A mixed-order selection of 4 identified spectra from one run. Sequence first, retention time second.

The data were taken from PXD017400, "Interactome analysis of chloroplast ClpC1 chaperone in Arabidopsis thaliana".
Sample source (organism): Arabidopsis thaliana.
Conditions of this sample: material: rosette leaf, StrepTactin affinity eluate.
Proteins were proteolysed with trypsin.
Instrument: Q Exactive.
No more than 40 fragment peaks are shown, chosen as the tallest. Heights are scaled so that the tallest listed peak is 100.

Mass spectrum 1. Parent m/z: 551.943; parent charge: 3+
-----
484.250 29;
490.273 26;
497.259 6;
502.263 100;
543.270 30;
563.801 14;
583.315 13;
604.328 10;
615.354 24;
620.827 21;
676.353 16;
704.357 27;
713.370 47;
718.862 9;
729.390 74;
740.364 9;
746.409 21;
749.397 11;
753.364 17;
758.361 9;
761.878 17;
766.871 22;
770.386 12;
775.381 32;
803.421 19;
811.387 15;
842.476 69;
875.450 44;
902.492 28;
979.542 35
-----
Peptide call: NNGQNFHINLPTER (confidence 99%)
Identified fragments: [(502.26, "y4+"), (729.39, "y6+"), (842.48, "y7+"), (713.37, "y12++"), (979.54, "y8+"), (484.25, "y4-H2O+"), (704.36, "y12-H2O++"), (490.27, "y8++"), (615.35, "y5+"), (620.83, "y10++"), (761.88, "y13-NH3++"), (676.35, "y11-NH3++"), (563.80, "y9++"), (770.39, "y13++"), (740.36, "b13++")]
Eluted at 25.9 min

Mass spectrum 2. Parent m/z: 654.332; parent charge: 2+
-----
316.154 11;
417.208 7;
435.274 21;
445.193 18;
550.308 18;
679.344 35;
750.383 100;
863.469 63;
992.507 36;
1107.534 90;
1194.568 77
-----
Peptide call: LSDELAEDLFR (confidence 99%)
Identified fragments: [(750.38, "y6+"), (1107.53, "y9+"), (1194.57, "y10+"), (863.47, "y7+"), (992.51, "y8+"), (679.34, "y5+"), (435.27, "y3+"), (445.19, "b4+"), (550.31, "y4+"), (316.15, "b3+")]
Eluted at 37.6 min

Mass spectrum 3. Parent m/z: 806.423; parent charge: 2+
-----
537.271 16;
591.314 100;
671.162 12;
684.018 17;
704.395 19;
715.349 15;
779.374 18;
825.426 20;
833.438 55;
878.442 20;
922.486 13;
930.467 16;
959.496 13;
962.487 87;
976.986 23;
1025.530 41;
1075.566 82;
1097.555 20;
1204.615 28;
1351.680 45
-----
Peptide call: FLFELEELPEAFK (confidence 99%)
Identified fragments: [(591.31, "y5+"), (962.49, "y8+"), (1075.57, "y9+"), (833.44, "y7+"), (1351.68, "y11+"), (1204.62, "y10+"), (704.40, "y6+"), (537.27, "b4+")]
Eluted at 46.4 min

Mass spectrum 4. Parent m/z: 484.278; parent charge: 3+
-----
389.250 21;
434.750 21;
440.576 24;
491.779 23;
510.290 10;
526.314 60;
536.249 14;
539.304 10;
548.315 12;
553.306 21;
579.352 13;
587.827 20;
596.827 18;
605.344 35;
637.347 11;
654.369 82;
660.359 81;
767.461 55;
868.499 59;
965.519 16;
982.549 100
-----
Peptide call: IQNLNTLQHTLR (confidence 99%)
Identified fragments: [(982.55, "y8+"), (654.37, "y5+"), (660.36, "y11-H2O++"), (526.31, "y4+"), (868.50, "y7+"), (767.46, "y6+"), (605.34, "y10++"), (491.78, "y8++"), (434.75, "y7++"), (389.25, "y3+"), (596.83, "y10-NH3++"), (965.52, "y8-NH3+"), (548.32, "y9++"), (637.35, "y5-NH3+"), (539.30, "y9-H2O++")]
Eluted at 23.7 min